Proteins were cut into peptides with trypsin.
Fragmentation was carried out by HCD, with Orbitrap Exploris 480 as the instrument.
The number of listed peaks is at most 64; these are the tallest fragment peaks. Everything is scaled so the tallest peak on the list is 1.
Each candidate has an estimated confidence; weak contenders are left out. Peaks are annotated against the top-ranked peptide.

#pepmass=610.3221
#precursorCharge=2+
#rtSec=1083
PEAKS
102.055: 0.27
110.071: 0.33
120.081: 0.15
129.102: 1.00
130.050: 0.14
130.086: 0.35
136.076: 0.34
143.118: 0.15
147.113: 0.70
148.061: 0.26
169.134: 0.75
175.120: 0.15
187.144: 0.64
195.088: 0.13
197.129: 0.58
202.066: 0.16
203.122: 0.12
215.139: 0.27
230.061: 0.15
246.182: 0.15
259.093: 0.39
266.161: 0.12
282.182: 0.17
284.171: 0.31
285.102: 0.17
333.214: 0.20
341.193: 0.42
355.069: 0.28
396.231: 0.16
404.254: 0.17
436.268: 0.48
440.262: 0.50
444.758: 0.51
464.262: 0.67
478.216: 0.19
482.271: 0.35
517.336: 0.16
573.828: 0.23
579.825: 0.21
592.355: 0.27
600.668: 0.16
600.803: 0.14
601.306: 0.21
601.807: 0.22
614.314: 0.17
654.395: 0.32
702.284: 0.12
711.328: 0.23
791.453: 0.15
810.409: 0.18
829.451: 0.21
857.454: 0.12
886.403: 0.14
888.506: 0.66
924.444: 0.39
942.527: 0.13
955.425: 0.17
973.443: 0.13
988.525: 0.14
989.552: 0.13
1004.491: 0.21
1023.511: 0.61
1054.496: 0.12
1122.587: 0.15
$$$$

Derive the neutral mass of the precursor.
1218.630 Da, found by subtracting 1.00728 from the m/z and multiplying the difference by 2.

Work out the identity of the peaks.
147.113 y1; 711.328 y6; 924.444 y8; 1023.511 y9; 1122.587 y10; 197.129 b2; 129.102 y1-H2O; 130.086 y1-NH3; 169.134 a2; 601.807 p-NH3(2+); 136.076 imm(Y)

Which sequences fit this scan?
PVVNVNDAYTK (99%)

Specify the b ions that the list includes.
b2.

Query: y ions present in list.
y1, y6, y8, y9 and y10.

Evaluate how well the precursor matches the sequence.
The m/z should be 610.3195 in theory, so the error is +4.3 ppm.